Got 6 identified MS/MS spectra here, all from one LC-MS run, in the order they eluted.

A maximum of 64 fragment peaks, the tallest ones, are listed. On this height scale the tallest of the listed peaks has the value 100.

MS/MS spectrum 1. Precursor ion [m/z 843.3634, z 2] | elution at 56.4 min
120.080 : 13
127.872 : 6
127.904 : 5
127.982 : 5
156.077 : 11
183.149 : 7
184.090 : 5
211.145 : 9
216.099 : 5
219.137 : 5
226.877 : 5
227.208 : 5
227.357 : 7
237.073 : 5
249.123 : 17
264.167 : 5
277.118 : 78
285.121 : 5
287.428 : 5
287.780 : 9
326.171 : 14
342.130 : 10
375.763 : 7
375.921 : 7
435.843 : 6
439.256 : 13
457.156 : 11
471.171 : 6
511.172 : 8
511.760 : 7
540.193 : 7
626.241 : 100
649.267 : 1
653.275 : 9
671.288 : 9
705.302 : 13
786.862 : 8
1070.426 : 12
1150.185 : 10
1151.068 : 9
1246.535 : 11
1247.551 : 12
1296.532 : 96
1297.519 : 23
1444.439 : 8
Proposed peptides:
1. FELPEDDTIPDEEH - 90%
Molecular formula: C73H104N16O30
Protein match: Exportin-2 (CSE1L, P55060)
Position in protein: 876-889
Precursor neutral mass: 1684.712 Da
Assigned peaks:
120.080 : 13 [Imm-F]
127.872 : 6 [n/a]
127.904 : 5 [n/a]
127.982 : 5 [n/a]
156.077 : 11 [y1]
183.149 : 7 [int LP-CO]
184.090 : 5 [n/a]
211.145 : 9 [int LP]
216.099 : 5 [n/a]
219.137 : 5 [n/a]
226.877 : 5 [n/a]
227.208 : 5 [n/a]
227.357 : 7 [n/a]
237.073 : 5 [n/a]
249.123 : 17 [a2]
264.167 : 5 [n/a]
277.118 : 78 [b2]
285.121 : 5 [y2]
287.428 : 5 [n/a]
287.780 : 9 [n/a]
326.171 : 14 [int IPD]
342.130 : 10 [int PED]
375.763 : 7 [n/a]
375.921 : 7 [n/a]
435.843 : 6 [n/a]
439.256 : 13 [n/a]
457.156 : 11 [int PEDD]
471.171 : 6 [int PDEE]
511.172 : 8 [y4-H2O]
511.760 : 7 [n/a]
540.193 : 7 [n/a]
626.241 : 100 [y5]
649.267 : 1 [n/a]
653.275 : 9 [n/a]
671.288 : 9 [int PEDDTI]
705.302 : 13 [y12 2+]
786.862 : 8 [n/a]
1070.426 : 12 [y9]
1150.185 : 10 [n/a]
1151.068 : 9 [n/a]
1246.535 : 11 [n/a]
1247.551 : 12 [n/a]
1296.532 : 96 [y11]
1297.519 : 23 [n/a]
1444.439 : 8 [n/a]

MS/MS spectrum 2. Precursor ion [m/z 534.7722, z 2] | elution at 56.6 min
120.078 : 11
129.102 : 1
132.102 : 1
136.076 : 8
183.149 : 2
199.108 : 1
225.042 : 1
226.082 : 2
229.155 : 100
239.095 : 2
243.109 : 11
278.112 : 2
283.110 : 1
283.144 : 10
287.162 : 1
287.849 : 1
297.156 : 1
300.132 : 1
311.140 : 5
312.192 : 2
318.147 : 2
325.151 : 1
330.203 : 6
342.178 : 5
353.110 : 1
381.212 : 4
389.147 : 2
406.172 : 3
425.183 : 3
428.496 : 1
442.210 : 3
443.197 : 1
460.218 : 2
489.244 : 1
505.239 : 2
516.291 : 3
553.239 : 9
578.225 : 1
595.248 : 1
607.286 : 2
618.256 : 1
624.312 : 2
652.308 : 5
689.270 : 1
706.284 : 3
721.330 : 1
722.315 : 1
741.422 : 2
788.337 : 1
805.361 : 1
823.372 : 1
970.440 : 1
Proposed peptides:
1. FYNQVSTPL - 99%
Molecular formula: C50H73N11O15
Protein match: Inter-alpha-trypsin inhibitor heavy chain H2 (ITIH2, P19823)
Position in protein: 489-497
Precursor neutral mass: 1067.530 Da
Assigned peaks:
120.078 : 11 [Imm-F]
129.102 : 1 [n/a]
132.102 : 1 [y1]
136.076 : 8 [Imm-Y]
183.149 : 2 [n/a]
199.108 : 1 [int TP]
225.042 : 1 [n/a]
226.082 : 2 [n/a]
229.155 : 100 [y2]
239.095 : 2 [n/a]
243.109 : 11 [int NQ]
278.112 : 2 [int YN]
283.110 : 1 [n/a]
283.144 : 10 [a2]
287.162 : 1 [n/a]
287.849 : 1 [n/a]
297.156 : 1 [n/a]
300.132 : 1 [n/a]
311.140 : 5 [b2]
312.192 : 2 [y3-H2O]
318.147 : 2 [n/a]
325.151 : 1 [n/a]
330.203 : 6 [y3]
342.178 : 5 [int NQV]
353.110 : 1 [n/a]
381.212 : 4 [n/a]
389.147 : 2 [n/a]
406.172 : 3 [int YNQ]
425.183 : 3 [b3]
428.496 : 1 [n/a]
442.210 : 3 [n/a]
443.197 : 1 [n/a]
460.218 : 2 [n/a]
489.244 : 1 [n/a]
505.239 : 2 [int YNQV]
516.291 : 3 [n/a]
553.239 : 9 [b4]
578.225 : 1 [n/a]
595.248 : 1 [n/a]
607.286 : 2 [n/a]
618.256 : 1 [n/a]
624.312 : 2 [a5]
652.308 : 5 [b5]
689.270 : 1 [n/a]
706.284 : 3 [n/a]
721.330 : 1 [b6-H2O]
722.315 : 1 [b6-NH3]
741.422 : 2 [n/a]
788.337 : 1 [n/a]
805.361 : 1 [n/a]
823.372 : 1 [n/a]
970.440 : 1 [n/a]

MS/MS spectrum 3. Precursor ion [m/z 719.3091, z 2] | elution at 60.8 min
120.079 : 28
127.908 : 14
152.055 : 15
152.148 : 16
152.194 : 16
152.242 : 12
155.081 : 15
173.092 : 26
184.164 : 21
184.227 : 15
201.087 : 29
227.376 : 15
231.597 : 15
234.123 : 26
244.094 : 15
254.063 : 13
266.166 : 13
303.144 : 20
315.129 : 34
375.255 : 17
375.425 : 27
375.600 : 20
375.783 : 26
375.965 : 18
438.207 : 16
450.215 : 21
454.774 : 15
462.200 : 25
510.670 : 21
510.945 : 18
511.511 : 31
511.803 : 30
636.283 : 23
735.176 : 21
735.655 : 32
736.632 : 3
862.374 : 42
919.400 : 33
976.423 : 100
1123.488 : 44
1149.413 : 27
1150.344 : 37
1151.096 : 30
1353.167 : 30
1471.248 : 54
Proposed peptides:
1. AENFGGPEGEFHF - 99%
Molecular formula: C66H84N16O21
Protein match: Atypical kinase COQ8A, mitochondrial (COQ8A, Q8NI60)
Position in protein: 69-81
Precursor neutral mass: 1436.604 Da
Assigned peaks:
120.079 : 28 [Imm-F]
127.908 : 14 [n/a]
152.055 : 15 [n/a]
152.148 : 16 [n/a]
152.194 : 16 [n/a]
152.242 : 12 [n/a]
155.081 : 15 [n/a]
173.092 : 26 [a2]
184.164 : 21 [n/a]
184.227 : 15 [n/a]
201.087 : 29 [b2]
227.376 : 15 [n/a]
231.597 : 15 [n/a]
234.123 : 26 [n/a]
244.094 : 15 [n/a]
254.063 : 13 [n/a]
266.166 : 13 [n/a]
303.144 : 20 [y2]
315.129 : 34 [b3]
375.255 : 17 [n/a]
375.425 : 27 [n/a]
375.600 : 20 [n/a]
375.783 : 26 [n/a]
375.965 : 18 [n/a]
438.207 : 16 [n/a]
450.215 : 21 [y3]
454.774 : 15 [n/a]
462.200 : 25 [b4]
510.670 : 21 [n/a]
510.945 : 18 [n/a]
511.511 : 31 [n/a]
511.803 : 30 [n/a]
636.283 : 23 [y5]
735.176 : 21 [n/a]
735.655 : 32 [n/a]
736.632 : 3 [n/a]
862.374 : 42 [y7]
919.400 : 33 [y8]
976.423 : 100 [y9]
1123.488 : 44 [y10]
1149.413 : 27 [n/a]
1150.344 : 37 [n/a]
1151.096 : 30 [n/a]
1353.167 : 30 [n/a]
1471.248 : 54 [n/a]

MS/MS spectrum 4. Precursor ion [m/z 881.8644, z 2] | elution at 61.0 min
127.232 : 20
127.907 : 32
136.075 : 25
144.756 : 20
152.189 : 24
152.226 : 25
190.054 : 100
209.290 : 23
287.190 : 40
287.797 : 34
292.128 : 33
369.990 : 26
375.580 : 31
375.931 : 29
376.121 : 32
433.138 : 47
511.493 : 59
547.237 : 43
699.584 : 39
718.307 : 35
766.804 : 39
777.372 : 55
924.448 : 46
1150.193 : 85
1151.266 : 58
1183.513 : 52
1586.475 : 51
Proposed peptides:
1. [+42.0106]-M[+15.9949]EGGFGSDFGGSGSGKLD - 90%
Molecular formula: C73H107N19O30S
Protein match: Mitochondrial import inner membrane translocase subunit Tim13 (TIMM13, Q9Y5L4)
Position in protein: 1-18
Precursor neutral mass: 1761.714 Da
Assigned peaks:
127.232 : 20 [n/a]
127.907 : 32 [n/a]
136.075 : 25 [n/a]
144.756 : 20 [n/a]
152.189 : 24 [n/a]
152.226 : 25 [n/a]
190.054 : 100 [b1]
209.290 : 23 [n/a]
287.190 : 40 [n/a]
287.797 : 34 [n/a]
292.128 : 33 [int FGS]
369.990 : 26 [n/a]
375.580 : 31 [n/a]
375.931 : 29 [n/a]
376.121 : 32 [b3]
433.138 : 47 [b4]
511.493 : 59 [n/a]
547.237 : 43 [n/a]
699.584 : 39 [n/a]
718.307 : 35 [n/a]
766.804 : 39 [n/a]
777.372 : 55 [y9]
924.448 : 46 [y10]
1150.193 : 85 [n/a]
1151.266 : 58 [n/a]
1183.513 : 52 [y13]
1586.475 : 51 [n/a]

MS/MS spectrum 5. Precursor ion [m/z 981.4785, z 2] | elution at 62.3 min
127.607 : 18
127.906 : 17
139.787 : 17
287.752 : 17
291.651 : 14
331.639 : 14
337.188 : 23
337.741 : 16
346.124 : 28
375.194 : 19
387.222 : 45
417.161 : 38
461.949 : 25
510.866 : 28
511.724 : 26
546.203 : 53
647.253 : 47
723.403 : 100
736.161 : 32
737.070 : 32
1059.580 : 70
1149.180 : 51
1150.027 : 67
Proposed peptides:
1. [+42.0106]-SSEAETQQPPAAPPAAPALS - 90%
Molecular formula: C84H132N22O32
Protein match: Y-box-binding protein 1 (YBX1, P67809)
Position in protein: 2-21
Precursor neutral mass: 1960.942 Da
Assigned peaks:
127.607 : 18 [n/a]
127.906 : 17 [n/a]
139.787 : 17 [n/a]
287.752 : 17 [n/a]
291.651 : 14 [n/a]
331.639 : 14 [n/a]
337.188 : 23 [int PPAA]
337.741 : 16 [n/a]
346.124 : 28 [b3]
375.194 : 19 [n/a]
387.222 : 45 [y4]
417.161 : 38 [b4]
461.949 : 25 [n/a]
510.866 : 28 [n/a]
511.724 : 26 [n/a]
546.203 : 53 [b5]
647.253 : 47 [b6]
723.403 : 100 [y8]
736.161 : 32 [n/a]
737.070 : 32 [n/a]
1059.580 : 70 [y12]
1149.180 : 51 [n/a]
1150.027 : 67 [n/a]

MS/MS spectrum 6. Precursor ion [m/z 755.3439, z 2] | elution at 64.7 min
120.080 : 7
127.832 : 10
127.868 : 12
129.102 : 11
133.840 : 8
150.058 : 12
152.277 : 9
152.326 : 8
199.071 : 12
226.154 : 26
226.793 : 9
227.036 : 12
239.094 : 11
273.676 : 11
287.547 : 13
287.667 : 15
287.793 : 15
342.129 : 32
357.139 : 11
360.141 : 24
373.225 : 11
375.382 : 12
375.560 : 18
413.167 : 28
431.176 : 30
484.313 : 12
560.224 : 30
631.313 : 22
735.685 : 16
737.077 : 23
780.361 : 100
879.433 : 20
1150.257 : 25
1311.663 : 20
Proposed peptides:
1. [+42.0106]-TDTAEAVPKFEEM - 99%
Molecular formula: C65H100N14O25S
Protein match: RNA guanine-N7 methyltransferase activating subunit (RAMAC, Q9BTL3)
Position in protein: 2-14
Precursor neutral mass: 1508.673 Da
Assigned peaks:
120.080 : 7 [Imm-F]
127.832 : 10 [n/a]
127.868 : 12 [n/a]
129.102 : 11 [n/a]
133.840 : 8 [n/a]
150.058 : 12 [y1]
152.277 : 9 [n/a]
152.326 : 8 [n/a]
199.071 : 12 [n/a]
226.154 : 26 [int PK]
226.793 : 9 [n/a]
227.036 : 12 [n/a]
239.094 : 11 [n/a]
273.676 : 11 [n/a]
287.547 : 13 [n/a]
287.667 : 15 [n/a]
287.793 : 15 [n/a]
342.129 : 32 [b3-H2O]
357.139 : 11 [n/a]
360.141 : 24 [b3]
373.225 : 11 [int PKF]
375.382 : 12 [n/a]
375.560 : 18 [n/a]
413.167 : 28 [b4-H2O]
431.176 : 30 [b4]
484.313 : 12 [n/a]
560.224 : 30 [b5]
631.313 : 22 [int PKFEE]
735.685 : 16 [n/a]
737.077 : 23 [n/a]
780.361 : 100 [y6]
879.433 : 20 [y7]
1150.257 : 25 [n/a]
1311.663 : 20 [n/a]

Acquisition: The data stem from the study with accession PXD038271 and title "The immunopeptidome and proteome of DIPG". Species sampled: Homo sapiens. Measurement was carried out with no protease digestion.